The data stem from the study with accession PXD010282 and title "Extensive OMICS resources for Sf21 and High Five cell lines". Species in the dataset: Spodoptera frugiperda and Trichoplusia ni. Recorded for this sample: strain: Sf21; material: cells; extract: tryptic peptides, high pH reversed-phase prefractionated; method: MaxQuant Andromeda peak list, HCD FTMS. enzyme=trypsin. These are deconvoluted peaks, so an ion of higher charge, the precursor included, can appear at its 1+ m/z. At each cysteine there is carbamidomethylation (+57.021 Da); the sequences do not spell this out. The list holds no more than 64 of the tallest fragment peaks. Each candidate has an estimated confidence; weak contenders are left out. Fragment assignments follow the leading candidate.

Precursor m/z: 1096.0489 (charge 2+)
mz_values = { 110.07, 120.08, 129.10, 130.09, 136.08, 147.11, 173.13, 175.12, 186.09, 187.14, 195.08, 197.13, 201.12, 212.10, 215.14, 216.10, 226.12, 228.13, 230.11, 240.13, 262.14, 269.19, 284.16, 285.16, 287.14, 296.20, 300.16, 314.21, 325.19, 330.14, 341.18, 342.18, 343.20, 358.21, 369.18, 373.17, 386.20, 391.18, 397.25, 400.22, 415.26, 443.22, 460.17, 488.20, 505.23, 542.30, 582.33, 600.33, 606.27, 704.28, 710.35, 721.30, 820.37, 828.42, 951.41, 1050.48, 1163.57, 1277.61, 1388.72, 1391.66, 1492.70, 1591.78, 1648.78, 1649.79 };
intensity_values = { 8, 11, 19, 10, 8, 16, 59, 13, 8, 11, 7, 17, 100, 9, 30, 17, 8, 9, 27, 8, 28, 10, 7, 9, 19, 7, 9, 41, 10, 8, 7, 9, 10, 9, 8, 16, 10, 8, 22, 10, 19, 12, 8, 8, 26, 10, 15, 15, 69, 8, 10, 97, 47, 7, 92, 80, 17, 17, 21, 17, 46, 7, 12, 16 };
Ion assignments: 147.11 (y1) | 262.14 (y2) | 391.18 (y3) | 505.23 (y4) | 606.27 (y5) | 721.30 (y6) | 820.37 (y7) | 951.41 (y8) | 1050.48 (y9) | 1163.57 (y10) | 1277.61 (y11) | 1391.66 (y12) | 1492.70 (y13) | 1591.78 (y14) | 1648.78 (y15) | 201.12 (b2) | 314.21 (b3) | 415.26 (b4) | 600.33 (b6) | 129.10 (y1-H2O) | 130.09 (y1-NH3) | 373.17 (y3-H2O) | 488.20 (y4-NH3) | 704.28 (y6-NH3) | 296.20 (b3-H2O) | 397.25 (b4-H2O) | 582.33 (b6-H2O) | 173.13 (a2) | 186.09 (QG internal) | 187.14 (LT-CO internal) | 197.13 (LT-H2O internal) | 212.10 (TQ-H2O internal) | 215.14 (LT internal) | 216.10 (TN internal) | 228.13 (NI internal) | 230.11 (TQ internal) | 285.16 (QGV internal) | 287.14 (TQG internal) | 325.19 (LTQ-H2O internal) | 330.14 (TNN internal) | 342.18 (NNI internal) | 343.20 (LTQ internal) | 386.20 (TQGV internal) | 400.22 (LTQG internal) | 443.22 (TNNI internal) | 460.17 (DTNE internal) | 1649.79 (y15+i)
Putative IDs:
1. SLLTQGVTNNIVMVDTNEDK, 0.99
Modified residues: none
Elemental formula: C91H155N25O35S
Calculated monoisotopic mass: 2190.0838 Da
Precursor mass error: -0.3 ppm
Cleavages seen: 18 of 19
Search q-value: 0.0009
Protein match: L-lactate dehydrogenase (LOC118272480, A0A9R0EMB6)
Protein positions: 54-73
Residues the ladder does not order: S1-L2